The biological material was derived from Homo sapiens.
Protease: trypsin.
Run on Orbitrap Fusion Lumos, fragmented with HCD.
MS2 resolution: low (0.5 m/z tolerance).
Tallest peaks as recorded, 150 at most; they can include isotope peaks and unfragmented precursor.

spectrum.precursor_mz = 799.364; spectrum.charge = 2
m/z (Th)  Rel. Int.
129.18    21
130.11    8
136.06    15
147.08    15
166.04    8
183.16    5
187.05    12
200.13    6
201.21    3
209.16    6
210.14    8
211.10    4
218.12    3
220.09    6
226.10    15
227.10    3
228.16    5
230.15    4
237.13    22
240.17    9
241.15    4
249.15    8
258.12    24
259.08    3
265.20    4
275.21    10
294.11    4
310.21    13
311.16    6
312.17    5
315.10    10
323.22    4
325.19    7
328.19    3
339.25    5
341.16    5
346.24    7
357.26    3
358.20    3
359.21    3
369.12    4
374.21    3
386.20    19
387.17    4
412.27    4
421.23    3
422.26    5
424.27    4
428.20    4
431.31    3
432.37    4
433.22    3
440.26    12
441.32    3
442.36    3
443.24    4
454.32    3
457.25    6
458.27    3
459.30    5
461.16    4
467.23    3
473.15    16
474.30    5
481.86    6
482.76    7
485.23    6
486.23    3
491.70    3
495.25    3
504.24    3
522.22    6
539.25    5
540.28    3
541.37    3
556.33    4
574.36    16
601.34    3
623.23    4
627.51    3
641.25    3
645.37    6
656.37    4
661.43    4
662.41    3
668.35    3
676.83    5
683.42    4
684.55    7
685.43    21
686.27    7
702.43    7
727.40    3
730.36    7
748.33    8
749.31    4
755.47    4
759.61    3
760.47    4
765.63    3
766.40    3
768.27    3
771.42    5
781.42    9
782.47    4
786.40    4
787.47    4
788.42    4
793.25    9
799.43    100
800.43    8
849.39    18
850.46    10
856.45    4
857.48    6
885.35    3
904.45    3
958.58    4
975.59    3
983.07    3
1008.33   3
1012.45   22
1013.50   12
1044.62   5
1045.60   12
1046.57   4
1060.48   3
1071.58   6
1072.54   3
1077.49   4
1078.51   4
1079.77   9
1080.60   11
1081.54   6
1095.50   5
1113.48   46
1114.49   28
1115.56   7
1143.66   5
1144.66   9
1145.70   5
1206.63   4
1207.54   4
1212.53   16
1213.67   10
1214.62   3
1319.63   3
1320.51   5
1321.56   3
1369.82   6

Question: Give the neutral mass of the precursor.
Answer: The expression (m/z − 1.00728) × 2 evaluates to 1596.713 Da.

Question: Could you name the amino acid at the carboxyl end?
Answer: K = lysine.

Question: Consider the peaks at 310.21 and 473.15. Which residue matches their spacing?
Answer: The spacing of 162.94 matches tyrosine (Y), whose residue mass is 163.06.

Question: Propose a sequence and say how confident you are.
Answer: AGEQVTYTCATYYK, probability 0.99

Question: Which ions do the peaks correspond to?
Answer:
| m/z | ion |
|---|---|
| 129.18 | b_2 or y_1-H2O |
| 136.06 | imm Y |
| 147.08 | y_1 |
| 230.15 | a_3 |
| 240.17 | b_3-H2O |
| 258.12 | b_3 |
| 310.21 | y_2 |
| 358.20 | a_4 |
| 369.12 | b_4-NH3 |
| 386.20 | b_4 |
| 387.17 | b_4 iso1 |
| 457.25 | a_5 |
| 467.23 | b_5-H2O |
| 473.15 | y_3 |
| 474.30 | y_3 iso1 |
| 485.23 | b_5 |
| 556.33 | y_4-H2O |
| 574.36 | y_4 |
| 645.37 | y_5 |
| 730.36 | y_6-H2O |
| 748.33 | y_6 |
| 849.39 | y_7 |
| 1012.45 | y_8 |
| 1013.50 | y_8 iso1 |
| 1095.50 | y_9-H2O |
| 1113.48 | y_9 |
| 1114.49 | y_9 iso1 |
| 1212.53 | y_10 |
| 1213.67 | y_10 iso1 |

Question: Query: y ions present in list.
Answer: y1, y2, y3, y4, y5, y6, y7, y8, y9 and y10.

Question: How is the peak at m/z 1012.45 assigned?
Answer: The peak at m/z 1012.45 is y_8: the last 8 residues (YTCATYYK), charge 1+.

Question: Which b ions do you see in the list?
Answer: b3, b4 and b5.